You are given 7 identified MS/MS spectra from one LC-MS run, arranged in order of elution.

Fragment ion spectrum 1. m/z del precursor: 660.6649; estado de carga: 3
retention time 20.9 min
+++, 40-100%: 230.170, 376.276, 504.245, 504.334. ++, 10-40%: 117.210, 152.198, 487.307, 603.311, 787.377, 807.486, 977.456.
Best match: (tmt)-NC(cam)VGTSEC(cam)PELQK(tmt)
Probability correct: 90%
Other possibilities: n/a
PTMs: a TMT 6/10/11-plex tag on the N-terminus, carbamidomethylation on C2, carbamidomethylation on C8 and a TMT 6/10/11-plex tag on K13
Protein: Uncharacterized protein si:ch211-14a17.10 isoform X1 (si:ch211-14a17.10, A0AC58HQF3)
Residues whose order the peaks leave open: N1-C2, G4-E7, C8-L11
Marked peaks:
mz,ion
230.17,cleaved tag
376.28,y1
487.31,y2-NH3
504.25,b2
504.33,y2
603.31,b3
977.46,b7

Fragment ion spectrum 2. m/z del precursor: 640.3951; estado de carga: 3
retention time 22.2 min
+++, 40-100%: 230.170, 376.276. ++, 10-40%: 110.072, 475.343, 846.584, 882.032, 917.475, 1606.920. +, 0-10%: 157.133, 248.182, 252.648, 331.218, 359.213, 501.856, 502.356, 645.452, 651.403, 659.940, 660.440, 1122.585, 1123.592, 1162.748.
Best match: (ac)-SLSDK(tmt)DK(tmt)AVVK(tmt)
Probability correct: 90%
Other possibilities: n/a
PTMs: acetylation on the N-terminus, a TMT 6/10/11-plex tag on K5, a TMT 6/10/11-plex tag on K7 and a TMT 6/10/11-plex tag on K11
Protein: Hemoglobin subunit alpha (si:ch211-5k11.8, Q6ZM17)
Residues whose order the peaks leave open: S1-D6, A8-V9
Marked peaks:
mz,ion
230.17,cleaved tag
376.28,y1
475.34,y2
501.86,y5 2+
502.36,y5 2+ iso1
645.45,y4
917.48,b6

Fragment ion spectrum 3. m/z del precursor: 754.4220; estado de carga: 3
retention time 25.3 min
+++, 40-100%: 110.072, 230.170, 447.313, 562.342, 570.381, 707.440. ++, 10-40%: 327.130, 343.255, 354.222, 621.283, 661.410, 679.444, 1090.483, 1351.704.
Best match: (tmt)-IINHIQPNDPTQVDAK(tmt)
Probability correct: 90%
Other possibilities: n/a
PTMs: a TMT 6/10/11-plex tag on the N-terminus and a TMT 6/10/11-plex tag on K16
Protein: ATP synthase F(0) complex subunit 8 (mt-atp8, Q9MIY6)
Residues whose order the peaks leave open: I2-N3, I5-Q12, A15-K16
Marked peaks:
mz,ion
110.07,imm. H
230.17,cleaved tag
327.13,internal PND
343.26,b1
354.22,b4 2+
447.31,y2
562.34,y3
570.38,b3
661.41,y4
679.44,a4
707.44,b4

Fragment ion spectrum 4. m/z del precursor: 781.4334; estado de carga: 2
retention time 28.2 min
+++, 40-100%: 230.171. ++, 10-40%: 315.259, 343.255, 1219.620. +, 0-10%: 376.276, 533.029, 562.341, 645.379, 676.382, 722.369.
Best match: (tmt)-IPESAIC(cam)GEK(tmt)
Probability correct: 90%
Other possibilities: n/a
PTMs: a TMT 6/10/11-plex tag on the N-terminus, carbamidomethylation on C7 and a TMT 6/10/11-plex tag on K10
Protein: Serotransferrin (tfa, B8JL43)
Residues whose order the peaks leave open: P2-I6, G8-E9
Marked peaks:
mz,ion
230.17,cleaved tag
315.26,a1
343.26,b1
376.28,y1
562.34,y3
722.37,y4
1219.62,y9

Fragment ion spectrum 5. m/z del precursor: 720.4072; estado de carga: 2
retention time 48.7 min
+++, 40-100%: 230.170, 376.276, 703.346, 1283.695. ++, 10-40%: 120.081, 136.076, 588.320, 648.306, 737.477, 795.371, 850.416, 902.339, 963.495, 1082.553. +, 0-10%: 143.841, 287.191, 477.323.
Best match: (tmt)-GSVDDFLTK(tmt)
Probability correct: 99%
Other possibilities: n/a
PTMs: a TMT 6/10/11-plex tag on the N-terminus and a TMT 6/10/11-plex tag on K9
Protein: Serotransferrin (tfa, B8JL43)
Residues whose order the peaks leave open: S2-D4
Marked peaks:
mz,ion
120.08,imm. F
230.17,cleaved tag
287.19,b1
376.28,y1
477.32,y2
588.32,b4
703.35,b5
737.48,y4
850.42,b6
963.50,b7

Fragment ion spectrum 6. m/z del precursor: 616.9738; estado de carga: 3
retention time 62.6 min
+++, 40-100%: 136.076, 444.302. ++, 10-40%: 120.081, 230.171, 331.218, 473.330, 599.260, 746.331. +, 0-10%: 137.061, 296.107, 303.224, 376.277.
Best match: (tmt)-TIPIDGNYFC(cam)YTR
Probability correct: 90%
Other possibilities: n/a
PTMs: a TMT 6/10/11-plex tag on the N-terminus and carbamidomethylation on C10
Residues whose order the peaks leave open: P3-Y8, C10-R13
Marked peaks:
mz,ion
120.08,imm. F
136.08,imm. Y
230.17,cleaved tag
303.22,a1
331.22,b1
444.30,b2
599.26,y4
746.33,y5

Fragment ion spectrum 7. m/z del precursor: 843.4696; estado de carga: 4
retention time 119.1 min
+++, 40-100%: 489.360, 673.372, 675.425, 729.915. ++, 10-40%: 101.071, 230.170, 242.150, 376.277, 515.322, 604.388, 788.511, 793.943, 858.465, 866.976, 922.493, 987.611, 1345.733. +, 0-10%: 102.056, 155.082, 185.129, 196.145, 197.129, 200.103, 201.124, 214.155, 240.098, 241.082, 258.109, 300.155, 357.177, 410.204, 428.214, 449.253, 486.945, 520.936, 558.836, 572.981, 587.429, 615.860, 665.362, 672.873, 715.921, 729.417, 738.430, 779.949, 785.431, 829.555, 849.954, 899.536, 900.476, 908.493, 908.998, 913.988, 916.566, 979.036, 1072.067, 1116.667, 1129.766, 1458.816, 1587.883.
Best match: (tmt)-K(tmt)LEAESNDLQEQIADLQAQIADLK(tmt)
Probability correct: 99%
Other possibilities: n/a
PTMs: a TMT 6/10/11-plex tag on the N-terminus, a TMT 6/10/11-plex tag on K1 and a TMT 6/10/11-plex tag on K24
Protein: Myosin-11a isoform X1 (myh11a, A0A8M9QFE6)
Residues whose order the peaks leave open: L2-E3, A4-E5, A14-D15, L16-Q17
Marked peaks:
mz,ion
101.07,imm. Q
102.06,imm. E
185.13,internal IA
200.10,internal QA
214.16,internal LQ-CO
230.17,cleaved tag
240.10,internal QE-H2O
242.15,internal LQ
258.11,internal QE
300.16,internal IAD
357.18,internal DLQ
376.28,y1
428.21,internal QIAD
489.36,y2
515.32,b5 2+
558.84,b6 2+
587.43,b1
604.39,y3
615.86,b7 2+
673.37,b8 2+
675.43,y4
729.92,b9 2+
785.43,b10-NH3 2+
788.51,y5
793.94,b10 2+
829.56,b3
849.95,b11-NH3 2+
858.47,b11 2+
899.54,y6-NH3
913.99,b12-NH3 2+
916.57,y6
922.49,b12 2+
979.04,b13 2+
987.61,y7
1072.07,b15 2+
1116.67,b6
1345.73,b8
1458.82,b9

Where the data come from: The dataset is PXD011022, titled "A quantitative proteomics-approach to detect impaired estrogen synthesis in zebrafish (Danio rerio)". The sample was taken from Danio rerio. Sample conditions: material: liver; time: 21 days exposure. The digest was prepared with trypsin. Measured on Q Exactive.